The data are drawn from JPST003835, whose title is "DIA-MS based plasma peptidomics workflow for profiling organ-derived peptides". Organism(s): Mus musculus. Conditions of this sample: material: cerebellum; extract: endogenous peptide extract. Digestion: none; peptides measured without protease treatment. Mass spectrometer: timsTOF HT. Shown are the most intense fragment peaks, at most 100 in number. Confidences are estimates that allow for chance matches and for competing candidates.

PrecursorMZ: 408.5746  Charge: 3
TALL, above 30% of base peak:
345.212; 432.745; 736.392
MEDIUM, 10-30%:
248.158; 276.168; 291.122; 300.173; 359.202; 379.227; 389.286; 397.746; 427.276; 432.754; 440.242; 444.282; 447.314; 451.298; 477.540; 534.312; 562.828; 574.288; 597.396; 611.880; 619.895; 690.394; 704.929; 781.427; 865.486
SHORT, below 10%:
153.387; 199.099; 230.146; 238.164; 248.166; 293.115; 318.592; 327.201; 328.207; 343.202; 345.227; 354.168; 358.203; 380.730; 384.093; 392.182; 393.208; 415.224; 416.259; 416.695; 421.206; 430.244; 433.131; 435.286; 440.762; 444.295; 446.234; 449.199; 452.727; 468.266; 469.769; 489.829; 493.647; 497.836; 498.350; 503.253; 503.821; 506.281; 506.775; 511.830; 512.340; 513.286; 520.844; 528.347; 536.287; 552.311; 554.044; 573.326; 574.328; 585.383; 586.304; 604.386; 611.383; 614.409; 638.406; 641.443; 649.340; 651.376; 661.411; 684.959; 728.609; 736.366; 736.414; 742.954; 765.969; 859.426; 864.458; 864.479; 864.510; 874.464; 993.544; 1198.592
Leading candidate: VIFKYEVPTK - 0.99
Mods: none
Chemical formula: C60H94N12O15
Monoisotopic mass: 1222.6962 Da
Mass error: +4.7 ppm
Protein match: 4'-phosphopantetheine phosphatase (Pank4, Q80YV4)
Taxon: Mus musculus
Residues the ladder does not order: T9-K10
Interpreted peaks: 345.212: y3 | 736.392: y6 | 432.745: y7++ | 444.282: y4 | 248.158: y2 | 562.828: y9++ | 230.146: y2-H2O | 993.544: y8-H2O | 506.281: y8++ | 864.479: y7 | 651.376: b5 | 392.182: int. YEV | 573.326: y5 | 327.201: y3-H2O | 421.206: int. KYE